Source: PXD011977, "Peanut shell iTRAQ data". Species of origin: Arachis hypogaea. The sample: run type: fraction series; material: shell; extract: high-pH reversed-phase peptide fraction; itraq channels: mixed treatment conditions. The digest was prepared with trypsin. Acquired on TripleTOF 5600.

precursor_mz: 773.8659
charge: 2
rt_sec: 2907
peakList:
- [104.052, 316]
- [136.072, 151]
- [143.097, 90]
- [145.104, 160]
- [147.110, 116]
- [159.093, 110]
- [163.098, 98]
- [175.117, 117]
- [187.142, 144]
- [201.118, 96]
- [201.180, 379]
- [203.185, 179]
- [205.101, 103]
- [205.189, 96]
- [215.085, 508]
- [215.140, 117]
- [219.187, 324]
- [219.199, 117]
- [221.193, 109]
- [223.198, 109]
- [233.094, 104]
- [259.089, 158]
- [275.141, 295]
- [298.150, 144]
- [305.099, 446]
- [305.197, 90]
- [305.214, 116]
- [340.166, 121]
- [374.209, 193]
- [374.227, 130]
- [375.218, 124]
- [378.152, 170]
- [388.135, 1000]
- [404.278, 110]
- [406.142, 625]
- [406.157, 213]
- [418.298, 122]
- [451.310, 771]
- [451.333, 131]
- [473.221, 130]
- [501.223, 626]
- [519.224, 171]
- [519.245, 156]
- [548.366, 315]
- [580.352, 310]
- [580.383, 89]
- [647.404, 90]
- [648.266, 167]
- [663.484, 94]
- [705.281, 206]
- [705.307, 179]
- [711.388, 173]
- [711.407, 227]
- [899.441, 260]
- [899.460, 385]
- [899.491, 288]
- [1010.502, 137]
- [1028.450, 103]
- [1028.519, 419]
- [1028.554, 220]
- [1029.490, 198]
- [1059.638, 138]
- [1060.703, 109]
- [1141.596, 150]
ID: (ac)-MMTIEGMMEK(itraq8), 99%
Molecular formula: C57[13C]7H111N14[15N]O20S4
Theoretical neutral mass: 1545.7218 Da
Precursor mass error: -2.9 ppm
Share of listed intensity explained: 52%
Fragment ions:
mz,ion
104.052,M immonium
187.142,int. TI-28
205.101,int. MT-28
215.085,int. MT-18
215.140,int. TI
233.094,int. MT
305.099,b(2)
305.214,intact tag
378.152,a(3)
388.135,b(3)-18
406.142,b(3)
451.310,y(1)
501.223,b(4)-18
519.224,b(4)
580.352,y(2)
648.266,b(5)
705.307,b(6)
711.407,y(3)
899.460,y(5)
1010.502,y(6)-18
1028.519,y(6)
1141.596,y(7)